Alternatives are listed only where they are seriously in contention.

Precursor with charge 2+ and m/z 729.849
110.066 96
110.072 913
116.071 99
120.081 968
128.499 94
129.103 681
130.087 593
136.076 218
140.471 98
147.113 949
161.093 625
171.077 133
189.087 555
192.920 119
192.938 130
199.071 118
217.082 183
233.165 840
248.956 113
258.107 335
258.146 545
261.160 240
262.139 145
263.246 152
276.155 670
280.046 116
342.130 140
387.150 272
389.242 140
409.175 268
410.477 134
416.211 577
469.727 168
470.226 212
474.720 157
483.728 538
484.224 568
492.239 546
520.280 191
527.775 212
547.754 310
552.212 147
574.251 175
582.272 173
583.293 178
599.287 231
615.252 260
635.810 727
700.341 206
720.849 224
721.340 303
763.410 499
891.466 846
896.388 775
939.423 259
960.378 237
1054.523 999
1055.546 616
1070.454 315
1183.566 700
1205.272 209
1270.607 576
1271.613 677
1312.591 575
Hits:
#1 TSSEYQSRMLEK, very high
Chemical formula: C60H99N17O23S
Monoisotopic mass: 1457.6820 Da
Matched intensity: 55%
Source protein: Histamine N-methyltransferase (HNMT, P50135)
Residues: 119-130
Protein's organism: Homo sapiens
Residues the ladder does not order: T1-S2, S7-R8
Interpreted peaks: {"1054.52": "y8", "147.11": "y1", "891.47": "y7", "635.81": "y10++", "1183.57": "y9", "129.10": "y1-H2O", "1271.61": "y10 iso1", "276.16": "y2", "161.09": "a2", "130.09": "y1-NH3", "1270.61": "y10", "1312.59": "b11", "189.09": "b2", "258.15": "y2-H2O", "763.41": "y6", "258.11": "b3-H2O", "1070.45": "b9", "721.34": "parent-NH3++", "387.15": "b4-H2O", "939.42": "b8", "720.85": "parent-H2O++", "136.08": "immonium Y", "527.78": "y8++", "520.28": "y4", "217.08": "internal SE", "583.29": "y9-H2O++", "389.24": "y3", "171.08": "b2-H2O", "199.07": "internal SE-H2O"}

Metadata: The sample under study is from Homo sapiens. These are HCD spectra.